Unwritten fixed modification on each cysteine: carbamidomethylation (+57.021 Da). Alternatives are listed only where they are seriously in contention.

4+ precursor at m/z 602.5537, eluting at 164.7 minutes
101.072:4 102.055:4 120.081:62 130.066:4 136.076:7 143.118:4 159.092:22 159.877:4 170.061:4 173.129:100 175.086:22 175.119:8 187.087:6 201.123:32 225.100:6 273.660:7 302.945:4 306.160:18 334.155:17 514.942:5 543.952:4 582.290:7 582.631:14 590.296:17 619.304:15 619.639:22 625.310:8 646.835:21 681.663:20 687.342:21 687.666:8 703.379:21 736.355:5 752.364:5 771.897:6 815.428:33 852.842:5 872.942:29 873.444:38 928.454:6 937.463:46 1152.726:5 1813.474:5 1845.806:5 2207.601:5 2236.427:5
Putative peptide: SLFWEN[Deamidated]SHLLVNSFADNTRR, probability 99%
Modifications: deamidation on N6 | Chemical formula: C107H159N31O33 | Theoretical neutral mass: 2406.1717 Da | Precursor mass error: +5.8 ppm | Precursor neutral mass: 2406.186 Da | Order taken from the database: S1-L2, V11-D16, N17-R19
Peak annotations: Imm-E at 102.055; Imm-F at 120.081; Imm-W at 159.092; a2 at 173.129; y1 at 175.119; b2 at 201.123; int SH at 225.100; y4^2 at 273.660; int FW-28 at 306.160; int FW at 334.155; y13^3 at 514.942; y14^3 at 543.952; y15^3 at 582.290; y10^2 at 590.296; y16^3 at 625.310; y11^2 at 646.835; y17^3 at 687.342; y12^2 at 703.379; y18^3 at 736.355; y13^2 at 771.897; y14^2 at 815.428; y15^2 at 872.942; y15^2 isotope at 873.444; y16-18^2 at 928.454; y16^2 at 937.463

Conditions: Sample: Homo sapiens. The sample: material: FFPE prostate tissue; extract: whole cell protein extract; method: super-SILAC spike-in, SAX fractionation, Q Exactive. The sample was digested using trypsin. Tandem mass spectra were obtained by HCD.